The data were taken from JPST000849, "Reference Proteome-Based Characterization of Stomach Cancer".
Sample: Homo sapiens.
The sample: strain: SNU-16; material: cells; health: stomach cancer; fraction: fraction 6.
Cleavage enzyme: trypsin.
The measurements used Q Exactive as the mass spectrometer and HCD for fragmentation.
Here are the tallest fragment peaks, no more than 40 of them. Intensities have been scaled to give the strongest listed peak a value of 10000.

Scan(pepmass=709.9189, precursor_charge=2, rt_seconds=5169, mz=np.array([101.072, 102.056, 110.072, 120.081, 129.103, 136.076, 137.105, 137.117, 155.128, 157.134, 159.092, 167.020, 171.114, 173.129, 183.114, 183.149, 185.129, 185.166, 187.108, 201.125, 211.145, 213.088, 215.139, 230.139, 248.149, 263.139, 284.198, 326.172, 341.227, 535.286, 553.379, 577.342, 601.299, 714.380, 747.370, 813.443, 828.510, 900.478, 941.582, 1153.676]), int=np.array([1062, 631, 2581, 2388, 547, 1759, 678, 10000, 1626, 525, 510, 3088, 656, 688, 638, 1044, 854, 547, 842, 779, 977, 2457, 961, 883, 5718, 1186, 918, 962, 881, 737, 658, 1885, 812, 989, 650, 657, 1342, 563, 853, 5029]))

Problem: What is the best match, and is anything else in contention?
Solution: {"EK(+8.01)PDIFQLVSVK(+8.01)": 0.99}

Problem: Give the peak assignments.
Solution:
- 137.117: y1-H2O
- 248.149: b2-H2O
- 1153.676: y10
- 120.081: immonium F
- 577.342: y10++
- 155.128: y1
- 828.510: y7
- 101.072: immonium Q
- 714.380: PDIFQL internal
- 326.172: PDI internal
- 341.227: y3
- 941.582: y8
- 601.299: PDIFQ internal
- 553.379: y5
- 102.056: a1

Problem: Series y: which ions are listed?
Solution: y1, y3, y5, y7, y8 and y10.

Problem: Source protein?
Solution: WD repeat-containing protein 75 (WDR75, Q8IWA0), residues 122 to 133.

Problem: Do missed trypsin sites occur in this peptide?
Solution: Zero.